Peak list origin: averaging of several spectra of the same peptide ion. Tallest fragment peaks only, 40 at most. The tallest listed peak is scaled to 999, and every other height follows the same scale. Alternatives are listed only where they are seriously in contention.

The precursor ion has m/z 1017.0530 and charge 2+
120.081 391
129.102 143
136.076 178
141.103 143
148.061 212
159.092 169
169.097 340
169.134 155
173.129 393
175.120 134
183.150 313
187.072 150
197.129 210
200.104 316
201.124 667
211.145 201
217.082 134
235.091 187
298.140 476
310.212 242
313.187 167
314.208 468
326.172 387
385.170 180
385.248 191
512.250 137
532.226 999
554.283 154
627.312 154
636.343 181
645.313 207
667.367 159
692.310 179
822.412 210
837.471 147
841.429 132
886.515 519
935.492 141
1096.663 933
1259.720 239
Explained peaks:
y(8)+ 886.515
y(10)+ +PL 1096.663
y(11)+ +Y 1259.720
y(1)-H2O+ 129.102
y(3)-NH3+ 314.208
int(PLV) 310.212
int(IAQ) 313.187
int(SLIA) 385.248
int(PLVED) 554.283
int(PLVEDL) 667.367
imm(Y) 136.076
Suggested sequence: M[+15.9949]NSLIAQYPLVEDLVALK 60%

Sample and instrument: The origin of the sample is Escherichia coli. Peptides were fragmented with HCD.